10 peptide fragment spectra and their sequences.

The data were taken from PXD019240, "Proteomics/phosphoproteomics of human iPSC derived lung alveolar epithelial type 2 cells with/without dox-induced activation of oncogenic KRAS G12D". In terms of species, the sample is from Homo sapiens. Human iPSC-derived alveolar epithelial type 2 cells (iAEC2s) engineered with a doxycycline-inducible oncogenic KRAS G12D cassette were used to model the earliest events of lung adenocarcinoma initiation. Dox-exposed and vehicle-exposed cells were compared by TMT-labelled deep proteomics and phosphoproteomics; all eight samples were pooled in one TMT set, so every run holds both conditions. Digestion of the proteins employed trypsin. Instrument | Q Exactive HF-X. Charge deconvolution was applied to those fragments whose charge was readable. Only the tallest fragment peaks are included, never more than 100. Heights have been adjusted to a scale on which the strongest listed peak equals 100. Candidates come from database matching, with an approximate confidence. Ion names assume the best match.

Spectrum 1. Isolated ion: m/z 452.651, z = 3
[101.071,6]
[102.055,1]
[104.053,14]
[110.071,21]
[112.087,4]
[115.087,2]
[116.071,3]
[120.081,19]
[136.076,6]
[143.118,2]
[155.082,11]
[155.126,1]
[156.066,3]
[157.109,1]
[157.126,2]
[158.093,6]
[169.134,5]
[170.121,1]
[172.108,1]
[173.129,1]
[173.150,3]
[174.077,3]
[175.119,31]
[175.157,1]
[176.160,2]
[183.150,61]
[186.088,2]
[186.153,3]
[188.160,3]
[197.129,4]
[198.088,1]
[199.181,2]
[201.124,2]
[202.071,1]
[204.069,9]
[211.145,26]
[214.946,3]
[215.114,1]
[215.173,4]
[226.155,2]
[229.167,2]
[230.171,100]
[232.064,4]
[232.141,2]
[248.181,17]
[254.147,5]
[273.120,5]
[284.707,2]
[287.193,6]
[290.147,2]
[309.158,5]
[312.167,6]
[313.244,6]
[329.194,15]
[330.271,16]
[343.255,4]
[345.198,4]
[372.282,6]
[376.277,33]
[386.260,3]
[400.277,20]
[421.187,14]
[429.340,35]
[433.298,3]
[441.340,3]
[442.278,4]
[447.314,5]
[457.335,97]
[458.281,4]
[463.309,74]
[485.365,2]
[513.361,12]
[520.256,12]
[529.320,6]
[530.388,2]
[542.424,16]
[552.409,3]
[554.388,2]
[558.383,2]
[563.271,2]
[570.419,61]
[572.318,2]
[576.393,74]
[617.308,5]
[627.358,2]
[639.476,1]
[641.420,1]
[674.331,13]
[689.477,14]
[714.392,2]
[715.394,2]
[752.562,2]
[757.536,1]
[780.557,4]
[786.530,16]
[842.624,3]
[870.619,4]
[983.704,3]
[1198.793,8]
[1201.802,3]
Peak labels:
376.277	y1
463.309	y2
576.393	y3
689.477	y4
786.530	y5
457.335	b2
570.419	b3
780.557	b5
558.383	y3-H2O
552.409	b3-H2O
330.271	a1
429.340	a2
542.424	a3
752.562	a5
173.129	internal IS-CO
183.150	internal IP-CO
201.124	internal IS
211.145	internal IP
230.171	cleaved tag
Putative IDs: {"K(+229.16)VIPIISK(+229.16)": "90%"}

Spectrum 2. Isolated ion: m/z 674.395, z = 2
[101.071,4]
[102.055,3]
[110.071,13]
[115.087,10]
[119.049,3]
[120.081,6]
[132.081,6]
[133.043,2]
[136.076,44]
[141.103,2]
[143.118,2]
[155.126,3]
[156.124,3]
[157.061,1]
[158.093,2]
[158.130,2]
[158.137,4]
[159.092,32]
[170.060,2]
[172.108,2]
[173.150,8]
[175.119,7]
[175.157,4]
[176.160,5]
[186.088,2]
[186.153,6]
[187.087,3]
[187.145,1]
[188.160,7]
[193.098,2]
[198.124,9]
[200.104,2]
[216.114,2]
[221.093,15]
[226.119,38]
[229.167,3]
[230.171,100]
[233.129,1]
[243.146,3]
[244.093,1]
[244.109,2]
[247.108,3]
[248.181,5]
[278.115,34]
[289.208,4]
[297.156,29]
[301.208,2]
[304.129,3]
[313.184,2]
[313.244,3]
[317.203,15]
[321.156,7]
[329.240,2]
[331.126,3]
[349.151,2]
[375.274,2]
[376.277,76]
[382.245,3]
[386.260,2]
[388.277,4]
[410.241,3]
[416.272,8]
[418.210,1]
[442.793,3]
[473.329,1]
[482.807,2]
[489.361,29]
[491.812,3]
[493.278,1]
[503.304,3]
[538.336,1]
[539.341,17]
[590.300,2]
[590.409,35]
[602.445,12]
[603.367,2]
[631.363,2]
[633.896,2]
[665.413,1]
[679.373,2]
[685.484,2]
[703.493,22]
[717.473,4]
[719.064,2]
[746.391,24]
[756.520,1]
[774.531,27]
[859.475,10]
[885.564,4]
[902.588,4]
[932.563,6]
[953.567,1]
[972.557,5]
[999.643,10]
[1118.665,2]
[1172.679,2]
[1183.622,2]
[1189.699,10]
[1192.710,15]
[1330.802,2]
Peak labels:
376.277	y1
489.361	y2
590.409	y3
703.493	y4
774.531	y5
902.588	y6
999.643	y7
221.093	b2
278.115	b3
349.151	b4
685.484	y4-H2O
756.520	y5-H2O
885.564	y6-NH3
442.793	y6-H2O++
491.812	y7-NH3++
193.098	a2
321.156	a4
186.088	internal GGA
226.119	internal GAP
297.156	internal APQ
410.241	internal PQAL
101.071	immonium Q
136.076	immonium Y
230.171	cleaved tag
Putative IDs: {"YGGAPQALTLK(+229.16)": "99%"}

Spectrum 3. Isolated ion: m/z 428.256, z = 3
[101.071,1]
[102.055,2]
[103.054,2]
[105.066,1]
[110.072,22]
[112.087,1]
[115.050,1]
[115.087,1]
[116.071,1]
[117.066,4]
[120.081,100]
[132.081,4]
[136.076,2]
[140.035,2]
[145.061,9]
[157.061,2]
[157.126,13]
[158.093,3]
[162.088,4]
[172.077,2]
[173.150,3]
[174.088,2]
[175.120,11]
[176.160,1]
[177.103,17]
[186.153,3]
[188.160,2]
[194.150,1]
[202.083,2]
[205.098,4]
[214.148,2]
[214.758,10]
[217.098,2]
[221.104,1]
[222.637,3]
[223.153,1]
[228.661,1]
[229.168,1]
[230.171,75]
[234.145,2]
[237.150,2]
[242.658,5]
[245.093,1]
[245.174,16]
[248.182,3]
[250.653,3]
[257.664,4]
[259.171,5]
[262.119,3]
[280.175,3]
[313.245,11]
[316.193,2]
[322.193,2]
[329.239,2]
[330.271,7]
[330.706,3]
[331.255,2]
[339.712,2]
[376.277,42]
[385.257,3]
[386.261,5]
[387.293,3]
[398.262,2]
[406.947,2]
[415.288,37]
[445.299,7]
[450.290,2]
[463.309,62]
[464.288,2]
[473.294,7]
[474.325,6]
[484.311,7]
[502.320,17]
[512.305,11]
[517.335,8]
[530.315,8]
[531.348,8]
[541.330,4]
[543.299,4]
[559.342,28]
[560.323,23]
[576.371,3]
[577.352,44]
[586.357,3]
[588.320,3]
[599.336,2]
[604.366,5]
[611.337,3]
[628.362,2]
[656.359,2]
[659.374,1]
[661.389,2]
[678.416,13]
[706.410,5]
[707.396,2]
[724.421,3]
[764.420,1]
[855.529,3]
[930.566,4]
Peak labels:
376.277	y1
463.309	y2
577.352	y3
724.421	y4
415.288	b2
502.320	b3
559.342	b4
280.175	b4++
706.410	b5
445.299	y2-H2O
223.153	y2-H2O++
560.323	y3-NH3
707.396	y4-NH3
764.420	y5-NH3
604.366	y7-H2O++
398.262	b2-NH3
484.311	b3-H2O
242.658	b3-H2O++
541.330	b4-H2O
387.293	a2
474.325	a3
531.348	a4
678.416	a5
117.066	internal SG-CO
145.061	internal SG
174.088	internal NS-CO
177.103	internal GF-CO
202.083	internal NS
205.098	internal GF
262.119	internal FN
120.081	immonium F
230.171	cleaved tag
Putative IDs: {"GK(+229.16)SGFNSK(+229.16)": "99%"}

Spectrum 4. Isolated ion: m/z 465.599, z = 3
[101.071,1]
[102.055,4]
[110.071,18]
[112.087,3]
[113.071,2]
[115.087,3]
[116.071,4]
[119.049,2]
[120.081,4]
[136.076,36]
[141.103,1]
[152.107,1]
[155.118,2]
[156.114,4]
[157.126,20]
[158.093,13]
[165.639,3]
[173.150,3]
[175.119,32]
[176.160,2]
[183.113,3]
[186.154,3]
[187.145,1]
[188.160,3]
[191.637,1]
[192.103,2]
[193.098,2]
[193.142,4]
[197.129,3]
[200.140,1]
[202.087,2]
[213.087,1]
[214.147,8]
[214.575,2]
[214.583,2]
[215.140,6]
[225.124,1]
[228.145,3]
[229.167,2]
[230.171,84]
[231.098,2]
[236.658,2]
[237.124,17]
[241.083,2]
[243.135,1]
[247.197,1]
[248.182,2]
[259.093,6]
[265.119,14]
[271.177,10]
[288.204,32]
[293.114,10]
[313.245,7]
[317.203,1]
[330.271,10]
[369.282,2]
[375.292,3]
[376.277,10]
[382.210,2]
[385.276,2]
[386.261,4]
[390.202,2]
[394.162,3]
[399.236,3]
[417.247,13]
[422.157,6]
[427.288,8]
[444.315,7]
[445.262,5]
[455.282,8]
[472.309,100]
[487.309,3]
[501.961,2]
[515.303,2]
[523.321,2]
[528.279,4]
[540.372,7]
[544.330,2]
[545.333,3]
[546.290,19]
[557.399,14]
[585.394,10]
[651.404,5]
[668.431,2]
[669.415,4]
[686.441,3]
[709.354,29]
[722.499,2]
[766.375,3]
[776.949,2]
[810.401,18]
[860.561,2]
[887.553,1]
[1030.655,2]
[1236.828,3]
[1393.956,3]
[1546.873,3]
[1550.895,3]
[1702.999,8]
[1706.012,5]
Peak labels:
175.119	y1
288.204	y2
417.247	y3
546.290	y4
709.354	y5
810.401	y6
472.309	b2
236.658	b2++
585.394	b3
686.441	b4
158.093	y1-NH3
271.177	y2-NH3
399.236	y3-H2O
528.279	y4-H2O
455.282	b2-NH3
228.145	b2-NH3++
668.431	b4-H2O
669.415	b4-NH3
330.271	a1
444.315	a2
557.399	a3
187.145	internal IT-CO
197.129	internal IT-H2O
215.140	internal IT
225.124	internal EL-H2O
231.098	internal EE-CO
237.124	internal TY-CO
241.083	internal EE-H2O
243.135	internal EL
259.093	internal EE
265.119	internal TY
293.114	internal YE
394.162	internal TYE
422.157	internal YEE
102.055	immonium E
112.087	immonium R-NH3
136.076	immonium Y
230.171	cleaved tag
Putative IDs: {"K(+229.16)NITYEELR": "90%", "(+229.16)-KNITYEELR": "10%"}
Positional isomers that this scan does not fully resolve.

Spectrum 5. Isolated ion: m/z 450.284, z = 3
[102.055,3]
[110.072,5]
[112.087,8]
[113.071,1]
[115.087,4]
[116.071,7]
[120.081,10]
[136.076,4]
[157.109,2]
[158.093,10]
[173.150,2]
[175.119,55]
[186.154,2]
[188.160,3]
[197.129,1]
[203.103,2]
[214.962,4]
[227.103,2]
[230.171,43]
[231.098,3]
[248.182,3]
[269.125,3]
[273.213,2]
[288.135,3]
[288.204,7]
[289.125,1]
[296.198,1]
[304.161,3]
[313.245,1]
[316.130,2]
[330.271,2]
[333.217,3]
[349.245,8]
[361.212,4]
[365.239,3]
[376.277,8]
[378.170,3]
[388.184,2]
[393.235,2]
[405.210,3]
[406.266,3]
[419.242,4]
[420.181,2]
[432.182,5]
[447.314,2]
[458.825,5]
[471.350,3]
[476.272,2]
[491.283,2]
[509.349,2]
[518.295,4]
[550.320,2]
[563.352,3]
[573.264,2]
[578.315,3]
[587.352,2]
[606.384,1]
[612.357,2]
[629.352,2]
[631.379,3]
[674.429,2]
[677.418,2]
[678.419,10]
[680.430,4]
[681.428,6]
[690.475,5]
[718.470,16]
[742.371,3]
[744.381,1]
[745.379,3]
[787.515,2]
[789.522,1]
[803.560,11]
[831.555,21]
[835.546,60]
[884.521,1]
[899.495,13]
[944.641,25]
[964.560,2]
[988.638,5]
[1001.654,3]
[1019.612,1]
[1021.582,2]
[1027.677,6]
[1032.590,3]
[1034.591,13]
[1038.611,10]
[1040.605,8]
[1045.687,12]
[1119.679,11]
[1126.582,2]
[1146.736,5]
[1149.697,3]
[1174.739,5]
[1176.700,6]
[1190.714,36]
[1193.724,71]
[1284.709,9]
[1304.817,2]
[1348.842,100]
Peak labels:
175.119	y1
304.161	y2
405.210	y3
518.295	y4
631.379	y5
988.638	y6
361.212	b1
718.470	b2
831.555	b3
944.641	b4
1045.687	b5
1174.739	b6
157.109	y1-H2O
158.093	y1-NH3
388.184	y3-NH3
1027.677	b5-H2O
333.217	a1
690.475	a2
803.560	a3
1146.736	a6
1348.842	prec
102.055	immonium E
112.087	immonium R-NH3
230.171	cleaved tag
Putative IDs: {"(+229.16)-MK(+229.16)ILTER": "99%"}

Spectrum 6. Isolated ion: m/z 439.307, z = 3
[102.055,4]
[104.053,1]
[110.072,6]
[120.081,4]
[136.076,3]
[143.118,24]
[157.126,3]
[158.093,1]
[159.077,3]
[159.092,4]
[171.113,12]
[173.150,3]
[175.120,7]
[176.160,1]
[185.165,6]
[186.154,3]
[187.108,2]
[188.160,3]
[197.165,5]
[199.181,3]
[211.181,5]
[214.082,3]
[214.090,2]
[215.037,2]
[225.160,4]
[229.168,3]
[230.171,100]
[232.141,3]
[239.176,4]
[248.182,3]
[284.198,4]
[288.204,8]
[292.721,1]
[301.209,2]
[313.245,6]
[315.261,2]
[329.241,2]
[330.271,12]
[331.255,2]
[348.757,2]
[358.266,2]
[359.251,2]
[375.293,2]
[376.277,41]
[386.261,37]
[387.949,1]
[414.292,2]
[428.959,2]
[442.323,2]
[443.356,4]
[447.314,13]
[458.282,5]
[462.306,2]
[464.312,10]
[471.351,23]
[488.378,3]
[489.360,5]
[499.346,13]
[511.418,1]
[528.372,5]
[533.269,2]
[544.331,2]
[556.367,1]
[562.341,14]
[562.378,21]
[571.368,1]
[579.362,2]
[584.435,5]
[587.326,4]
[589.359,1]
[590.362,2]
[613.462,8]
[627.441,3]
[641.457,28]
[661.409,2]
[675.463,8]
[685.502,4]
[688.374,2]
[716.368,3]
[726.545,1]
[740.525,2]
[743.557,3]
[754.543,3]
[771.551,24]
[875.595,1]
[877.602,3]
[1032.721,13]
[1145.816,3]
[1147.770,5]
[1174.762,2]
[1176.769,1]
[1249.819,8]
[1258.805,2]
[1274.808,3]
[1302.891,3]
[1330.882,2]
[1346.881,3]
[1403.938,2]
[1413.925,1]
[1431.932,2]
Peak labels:
376.277	y1
562.378	y3
675.463	y4
1032.721	y5
1145.816	y6
171.113	b2
284.198	b3
641.457	b4
754.543	b5
358.266	y1-H2O
359.251	y1-NH3
462.306	b7-NH3++
143.118	a2
613.462	a4
726.545	a5
584.435	internal LIK(+229.16)
230.171	cleaved tag
Putative IDs: {"GLIK(+229.16)LVSK(+229.16)": "95%"}

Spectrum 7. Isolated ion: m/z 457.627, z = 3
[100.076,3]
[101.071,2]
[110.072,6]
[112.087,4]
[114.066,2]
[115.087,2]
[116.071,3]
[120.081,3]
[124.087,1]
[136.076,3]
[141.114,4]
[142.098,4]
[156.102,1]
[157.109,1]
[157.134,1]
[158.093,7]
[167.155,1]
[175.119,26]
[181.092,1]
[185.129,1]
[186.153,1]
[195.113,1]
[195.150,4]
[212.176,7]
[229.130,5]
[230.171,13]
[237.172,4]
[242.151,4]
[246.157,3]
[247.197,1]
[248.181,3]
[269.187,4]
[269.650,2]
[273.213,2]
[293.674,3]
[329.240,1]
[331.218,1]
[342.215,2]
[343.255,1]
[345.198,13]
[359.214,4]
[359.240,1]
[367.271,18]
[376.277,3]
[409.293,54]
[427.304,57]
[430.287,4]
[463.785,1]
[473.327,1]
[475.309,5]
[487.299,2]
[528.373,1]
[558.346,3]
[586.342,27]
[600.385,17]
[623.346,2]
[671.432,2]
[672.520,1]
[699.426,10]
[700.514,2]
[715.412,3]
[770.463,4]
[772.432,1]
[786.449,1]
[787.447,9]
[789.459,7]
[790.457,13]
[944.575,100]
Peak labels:
175.119	y1
345.198	b1
586.342	b3
699.426	b4
770.463	b5
463.785	b6++
157.109	y1-H2O
158.093	y1-NH3
430.287	a2
558.346	a3
671.432	a4
101.071	immonium Q
112.087	immonium R-NH3
230.171	cleaved tag
Putative IDs: {"(+229.16)-DIQLARRIR isolated at M+1": "98%"}

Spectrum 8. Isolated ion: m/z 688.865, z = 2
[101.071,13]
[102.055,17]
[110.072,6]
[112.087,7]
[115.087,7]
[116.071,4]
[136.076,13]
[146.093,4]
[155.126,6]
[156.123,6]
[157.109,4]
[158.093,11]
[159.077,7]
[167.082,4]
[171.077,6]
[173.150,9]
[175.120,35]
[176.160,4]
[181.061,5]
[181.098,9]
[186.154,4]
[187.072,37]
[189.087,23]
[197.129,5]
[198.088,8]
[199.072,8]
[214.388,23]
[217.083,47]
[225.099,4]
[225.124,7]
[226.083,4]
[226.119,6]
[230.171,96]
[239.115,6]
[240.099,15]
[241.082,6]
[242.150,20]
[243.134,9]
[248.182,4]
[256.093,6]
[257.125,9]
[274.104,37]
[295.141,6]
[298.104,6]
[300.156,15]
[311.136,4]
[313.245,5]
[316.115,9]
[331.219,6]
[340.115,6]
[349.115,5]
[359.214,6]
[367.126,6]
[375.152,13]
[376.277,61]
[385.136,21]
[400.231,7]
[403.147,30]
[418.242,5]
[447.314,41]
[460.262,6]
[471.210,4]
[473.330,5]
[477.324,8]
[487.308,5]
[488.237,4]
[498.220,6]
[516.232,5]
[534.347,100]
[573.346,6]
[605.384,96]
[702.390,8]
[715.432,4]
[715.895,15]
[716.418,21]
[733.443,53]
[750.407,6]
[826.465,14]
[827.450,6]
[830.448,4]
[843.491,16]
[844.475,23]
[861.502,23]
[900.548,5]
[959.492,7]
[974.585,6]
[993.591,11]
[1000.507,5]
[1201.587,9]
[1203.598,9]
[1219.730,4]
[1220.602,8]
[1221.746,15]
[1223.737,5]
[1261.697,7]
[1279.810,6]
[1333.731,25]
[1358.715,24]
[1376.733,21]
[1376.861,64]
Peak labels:
376.277	y1
447.314	y2
534.347	y3
605.384	y4
733.443	y5
861.502	y6
974.585	y7
217.083	b2
274.104	b3
403.147	b4
516.232	b5
715.432	y5-H2O
716.418	y5-NH3
843.491	y6-H2O
844.475	y6-NH3
199.072	b2-H2O
256.093	b3-H2O
385.136	b4-H2O
498.220	b5-H2O
189.087	a2
375.152	a4
488.237	a5
1376.733	prec
159.077	internal AS
187.072	internal EG
225.124	internal EL-H2O
242.150	internal LQ
243.134	internal EL
257.125	internal QQ
298.104	internal EGE-H2O
300.156	internal GEL
316.115	internal EGE
101.071	immonium Q
102.055	immonium E
230.171	cleaved tag
Putative IDs: {"SEGELQQASAK(+229.16)": "99%"}

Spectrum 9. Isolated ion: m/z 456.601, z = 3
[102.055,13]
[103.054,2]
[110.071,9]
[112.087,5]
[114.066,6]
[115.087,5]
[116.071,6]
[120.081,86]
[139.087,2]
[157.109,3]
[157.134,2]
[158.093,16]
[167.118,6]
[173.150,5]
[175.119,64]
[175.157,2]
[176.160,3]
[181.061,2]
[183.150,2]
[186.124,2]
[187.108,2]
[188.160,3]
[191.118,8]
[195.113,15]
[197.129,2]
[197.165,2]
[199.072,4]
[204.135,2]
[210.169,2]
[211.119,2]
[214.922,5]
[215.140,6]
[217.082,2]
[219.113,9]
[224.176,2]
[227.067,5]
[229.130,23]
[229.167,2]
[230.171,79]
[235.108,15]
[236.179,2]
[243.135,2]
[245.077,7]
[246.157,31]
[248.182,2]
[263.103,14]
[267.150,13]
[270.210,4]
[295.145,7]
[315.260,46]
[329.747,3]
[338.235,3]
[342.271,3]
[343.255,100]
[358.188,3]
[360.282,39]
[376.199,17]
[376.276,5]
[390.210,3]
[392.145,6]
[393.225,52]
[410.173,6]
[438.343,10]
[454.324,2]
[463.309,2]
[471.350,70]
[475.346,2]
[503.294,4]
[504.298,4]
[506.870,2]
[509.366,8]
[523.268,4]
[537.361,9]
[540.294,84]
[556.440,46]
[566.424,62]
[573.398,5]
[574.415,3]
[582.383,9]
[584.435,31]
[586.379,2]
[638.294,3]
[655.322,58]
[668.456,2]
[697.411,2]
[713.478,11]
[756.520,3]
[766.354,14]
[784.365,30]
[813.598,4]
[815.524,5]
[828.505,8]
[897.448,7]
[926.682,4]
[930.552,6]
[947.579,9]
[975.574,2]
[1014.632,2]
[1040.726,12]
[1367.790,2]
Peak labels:
175.119	y1
246.157	y2
393.225	y3
540.294	y4
655.322	y5
784.365	y6
897.448	y7
471.350	b2
236.179	b2++
584.435	b3
713.478	b4
828.505	b5
975.574	b6
157.109	y1-H2O
158.093	y1-NH3
229.130	y2-NH3
376.199	y3-NH3
523.268	y4-NH3
638.294	y5-NH3
766.354	y6-H2O
454.324	b2-NH3
566.424	b3-H2O
556.440	a3
947.579	a6
1367.790	prec
191.118	internal FA-CO
215.140	internal LE-CO
217.082	internal ED-CO
219.113	internal FA
227.067	internal ED-H2O
235.108	internal DF-CO
243.135	internal LE
245.077	internal ED
263.103	internal DF
267.150	internal FF-CO
295.145	internal FF
392.145	internal EDF
410.173	internal DFF
102.055	immonium E
112.087	immonium R-NH3
120.081	immonium F
230.171	cleaved tag
Putative IDs: {"LK(+229.16)LEDFFAR": "99%"}

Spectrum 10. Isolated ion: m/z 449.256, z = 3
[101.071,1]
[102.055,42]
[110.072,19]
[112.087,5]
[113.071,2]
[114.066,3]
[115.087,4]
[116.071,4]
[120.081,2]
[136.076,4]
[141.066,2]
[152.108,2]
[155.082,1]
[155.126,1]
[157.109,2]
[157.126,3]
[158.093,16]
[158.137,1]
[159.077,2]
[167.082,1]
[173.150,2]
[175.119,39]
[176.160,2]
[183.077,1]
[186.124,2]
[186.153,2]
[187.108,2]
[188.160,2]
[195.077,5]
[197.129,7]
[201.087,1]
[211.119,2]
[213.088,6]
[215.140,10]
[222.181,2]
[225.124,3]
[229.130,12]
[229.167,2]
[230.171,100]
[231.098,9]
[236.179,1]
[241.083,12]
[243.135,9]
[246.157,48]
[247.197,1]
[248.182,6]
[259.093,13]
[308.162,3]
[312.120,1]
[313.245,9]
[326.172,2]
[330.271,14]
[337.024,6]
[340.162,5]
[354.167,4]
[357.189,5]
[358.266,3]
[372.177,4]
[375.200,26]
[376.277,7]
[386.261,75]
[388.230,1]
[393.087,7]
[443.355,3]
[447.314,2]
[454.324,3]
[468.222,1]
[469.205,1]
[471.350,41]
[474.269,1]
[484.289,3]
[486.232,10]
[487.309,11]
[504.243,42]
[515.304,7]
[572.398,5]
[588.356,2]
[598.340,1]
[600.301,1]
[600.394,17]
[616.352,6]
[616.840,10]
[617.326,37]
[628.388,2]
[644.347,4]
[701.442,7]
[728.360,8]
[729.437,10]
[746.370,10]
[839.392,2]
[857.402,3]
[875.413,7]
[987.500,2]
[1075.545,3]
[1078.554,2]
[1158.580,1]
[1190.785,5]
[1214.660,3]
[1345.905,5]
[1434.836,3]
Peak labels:
175.119	y1
246.157	y2
375.200	y3
504.243	y4
617.326	y5
746.370	y6
875.413	y7
616.840	y8++
471.350	b2
236.179	b2++
600.394	b3
729.437	b4
157.109	y1-H2O
158.093	y1-NH3
229.130	y2-NH3
357.189	y3-H2O
486.232	y4-H2O
600.301	y5-NH3
728.360	y6-H2O
857.402	y7-H2O
1214.660	y8-H2O
454.324	b2-NH3
443.355	a2
572.398	a3
701.442	a4
183.077	internal EA-H2O
201.087	internal EA
215.140	internal EL-CO
225.124	internal EL-H2O
231.098	internal EE-CO
241.083	internal EE-H2O
243.135	internal EL
259.093	internal EE
354.167	internal EEL-H2O
372.177	internal EEL
487.309	internal K(+229.16)E
598.340	internal K(+229.16)EE-H2O
616.352	internal K(+229.16)EE
102.055	immonium E
112.087	immonium R-NH3
230.171	cleaved tag
Putative IDs: {"LK(+229.16)EELEEAR": "99%"}